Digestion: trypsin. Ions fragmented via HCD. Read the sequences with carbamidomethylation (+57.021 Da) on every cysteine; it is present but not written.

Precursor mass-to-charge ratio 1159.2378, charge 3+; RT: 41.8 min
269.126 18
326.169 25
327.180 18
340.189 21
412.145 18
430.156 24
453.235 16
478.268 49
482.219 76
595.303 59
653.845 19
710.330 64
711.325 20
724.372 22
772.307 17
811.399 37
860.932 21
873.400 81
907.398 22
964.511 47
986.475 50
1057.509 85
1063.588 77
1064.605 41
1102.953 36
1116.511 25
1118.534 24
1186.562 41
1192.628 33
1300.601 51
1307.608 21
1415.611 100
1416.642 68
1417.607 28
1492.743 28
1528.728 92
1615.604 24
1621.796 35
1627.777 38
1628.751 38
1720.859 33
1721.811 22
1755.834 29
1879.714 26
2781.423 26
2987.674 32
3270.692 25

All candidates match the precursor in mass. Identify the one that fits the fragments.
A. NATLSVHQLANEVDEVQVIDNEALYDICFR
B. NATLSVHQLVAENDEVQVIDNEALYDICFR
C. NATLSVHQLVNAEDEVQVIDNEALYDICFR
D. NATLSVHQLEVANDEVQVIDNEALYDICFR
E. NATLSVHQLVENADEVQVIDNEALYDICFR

Option E. Match counts for b and y ions: 18 for A, 19 for B, 19 for C, 19 for D and 21 for E.

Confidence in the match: almost certain, 99%
What each peak is: 482.219 [y3]; 595.303 [y4]; 710.330 [y5]; 873.400 [y6]; 986.475 [y7]; 1057.509 [y8]; 1186.562 [y9]; 1300.601 [y10]; 1415.611 [y11]; 1528.728 [y12]; 1627.777 [y13]; 1755.834 [y14]; 964.511 [b9]; 1063.588 [b10]; 1192.628 [b11]; 653.845 [b12^2+]; 1492.743 [b14]; 1621.796 [b15]; 811.399 [b15^2+]; 1720.859 [b16]; 860.932 [b16^2+]; 269.126 [b3-H2O]; 430.156 [int. ENAD]